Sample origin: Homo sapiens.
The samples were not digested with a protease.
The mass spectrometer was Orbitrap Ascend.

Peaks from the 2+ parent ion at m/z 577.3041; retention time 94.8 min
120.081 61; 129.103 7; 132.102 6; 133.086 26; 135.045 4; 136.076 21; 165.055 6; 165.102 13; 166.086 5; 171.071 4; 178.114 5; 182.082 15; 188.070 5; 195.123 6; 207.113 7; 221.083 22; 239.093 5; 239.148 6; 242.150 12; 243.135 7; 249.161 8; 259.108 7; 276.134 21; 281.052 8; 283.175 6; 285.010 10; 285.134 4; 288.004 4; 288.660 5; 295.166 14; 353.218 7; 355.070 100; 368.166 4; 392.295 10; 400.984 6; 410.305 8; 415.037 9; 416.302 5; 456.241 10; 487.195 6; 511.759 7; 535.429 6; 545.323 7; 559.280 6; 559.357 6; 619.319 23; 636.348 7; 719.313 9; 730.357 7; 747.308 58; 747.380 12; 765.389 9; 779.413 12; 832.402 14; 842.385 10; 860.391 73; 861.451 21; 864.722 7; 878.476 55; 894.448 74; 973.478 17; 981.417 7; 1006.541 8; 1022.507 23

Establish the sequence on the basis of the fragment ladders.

A precursor at m/z 577.3041 with charge 2+ means a neutral mass of 1152.594 Da.

Take water plus a proton (19.018) as the start and read the y series from the C-terminus:
y1 132.102: +113.084 = L/I
y? 765.389: +633.287 = a gap that this step does not resolve
y? 878.476: +113.087 = L/I
y? 1006.541: +128.065 = Q
What remains between the final y ion and the whole peptide (MH+)? 147.06 = F

Start at 1.007 (a proton) and follow the b series from the N-terminus:
b2 276.134: +275.127 = tentatively F + Q, or K + M(+15.99), order unknown
b4 545.323: +269.189 = tentatively L/I + R, order unknown
b6 779.413: +234.090 = tentatively A + Y, or F + S, order unknown
b7 894.448: +115.035 = D
b8 1022.507: +128.059 = Q
Remainder from the last b ion to MH+ minus water: 113.08 = L/I

b 545.323 plus y 765.389 differs from the neutral mass plus two protons by 156.10 = R

Reading, N- to C-terminus: FQLR<234.090>DQL (unresolved stretches are given as masses). Mass does not tell L from I, so L stands for either.

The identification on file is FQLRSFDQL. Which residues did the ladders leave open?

234.090 Da is SF, whose residues add up to 234.100.
Whole peptide: calculated 1152.593 Da, measured 1152.594.

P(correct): 99%
Marked peaks:
120.081	Imm-F
132.102	y_1
242.150	y_2-18
243.135	y_2-17
259.108	b_2-17
276.134	b_2
511.759	b_8^2
545.323	b_4
747.380	y_6-18
765.389	y_6
779.413	b_6
861.451	y_7-17
878.476	y_7
894.448	b_7
1006.541	y_8
1022.507	b_8
Likely also present: HFDSPYLLY (2+, m/z 577.78): y_1 182.082, b_2 285.134, y_2 295.166, b_4 487.195, b_6 747.308, b_7 860.391, b_8 973.478